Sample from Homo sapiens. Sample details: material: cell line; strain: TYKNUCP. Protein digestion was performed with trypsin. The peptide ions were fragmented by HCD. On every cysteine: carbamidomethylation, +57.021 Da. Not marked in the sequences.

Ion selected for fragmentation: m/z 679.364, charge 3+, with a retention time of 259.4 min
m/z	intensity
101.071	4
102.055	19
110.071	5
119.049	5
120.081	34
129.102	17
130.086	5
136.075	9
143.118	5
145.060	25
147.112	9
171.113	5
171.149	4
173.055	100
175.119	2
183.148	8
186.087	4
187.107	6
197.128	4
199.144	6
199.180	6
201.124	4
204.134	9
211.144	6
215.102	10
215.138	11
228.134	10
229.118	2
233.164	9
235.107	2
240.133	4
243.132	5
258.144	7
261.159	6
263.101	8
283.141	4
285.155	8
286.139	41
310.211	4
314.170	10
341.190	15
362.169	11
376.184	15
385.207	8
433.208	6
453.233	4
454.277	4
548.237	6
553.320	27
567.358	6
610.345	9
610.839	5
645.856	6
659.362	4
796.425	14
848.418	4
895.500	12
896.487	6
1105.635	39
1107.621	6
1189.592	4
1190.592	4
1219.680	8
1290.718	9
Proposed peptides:
1) [+43.0058]-ELFDVVANPLVNDLIHGK: 99%
Intensity explained: 85%
Source protein: Kinesin-like protein KIF23 (KIF23, Q02241)
Position in protein: 87-104
Protein's organism: Homo sapiens
Order not fixed by the main ion series: P9-L10, N12-D13
What each peak is:
101.071	4	?
102.055	19	immonium E
110.071	5	immonium H
119.049	5	?
120.081	34	immonium F
129.102	17	y1-H2O
130.086	5	y1-NH3
136.075	9	?
143.118	5	internal VA-CO
145.060	25	a1
147.112	9	y1
171.113	5	internal VA
171.149	4	internal VV-CO
173.055	100	b1
175.119	2	?
183.148	8	internal PL-CO
186.087	4	internal AN
187.107	6	y2-NH3
197.128	4	?
199.144	6	internal VV
199.180	6	?
201.124	4	internal DL-CO
204.134	9	y2
211.144	6	internal PL
215.102	10	internal DV
215.138	11	?
228.134	10	?
229.118	2	internal DL
233.164	9	internal LF-CO
235.107	2	internal FD-CO
240.133	4	?
243.132	5	?
258.144	7	a2
261.159	6	internal LF
263.101	8	internal FD
283.141	4	internal ANP
285.155	8	internal VAN
286.139	41	b2
310.211	4	internal PLV
314.170	10	internal DVV
341.190	15	y3
362.169	11	internal FDV
376.184	15	internal LFD
385.207	8	internal DVVA
433.208	6	b3
453.233	4	?
454.277	4	y4
548.237	6	b4
553.320	27	y10(2+)
567.358	6	y5
610.345	9	y11(2+)
610.839	5	?
645.856	6	y12(2+)
659.362	4	?
796.425	14	y7
848.418	4	?
895.500	12	y8
896.487	6	?
1105.635	39	y10
1107.621	6	?
1189.592	4	?
1190.592	4	?
1219.680	8	y11
1290.718	9	y12